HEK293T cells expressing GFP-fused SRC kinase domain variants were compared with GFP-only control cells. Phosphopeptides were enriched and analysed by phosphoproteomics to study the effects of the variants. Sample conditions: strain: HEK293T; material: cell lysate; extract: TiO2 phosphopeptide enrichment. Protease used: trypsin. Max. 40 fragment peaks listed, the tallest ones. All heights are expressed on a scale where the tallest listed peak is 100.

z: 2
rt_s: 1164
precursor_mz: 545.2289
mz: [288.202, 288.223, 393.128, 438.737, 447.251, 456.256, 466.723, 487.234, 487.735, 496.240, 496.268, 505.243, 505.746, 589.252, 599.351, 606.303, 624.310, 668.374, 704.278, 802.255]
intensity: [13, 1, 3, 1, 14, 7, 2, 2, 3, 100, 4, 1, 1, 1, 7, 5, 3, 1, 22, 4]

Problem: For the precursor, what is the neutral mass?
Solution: 1088.443 Da, calculated as (m/z − 1.00728) × 2.

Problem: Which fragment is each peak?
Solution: 288.20 [y2 +LR], 599.35 [y5 +PVD], 802.26 [b6], 668.37 [y6-H3PO4], 393.13 [b3-H3PO4], 589.25 [b5-H3PO4], 704.28 [b6-H3PO4], 496.24 [precursor-H3PO4++]

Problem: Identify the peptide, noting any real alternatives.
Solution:
1. S[+79.9663]RS[+79.9663]PVDLR	0.99

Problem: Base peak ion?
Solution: The ion observed at m/z 496.240 is precursor-H3PO4++. It represents the whole peptide after loss of phosphoric acid.

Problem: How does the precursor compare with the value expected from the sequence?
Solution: Calc. m/z 545.2281, error +1.4 ppm.

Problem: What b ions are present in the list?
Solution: b6.

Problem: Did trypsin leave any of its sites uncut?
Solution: Yes; the enzyme missed 1, after R2.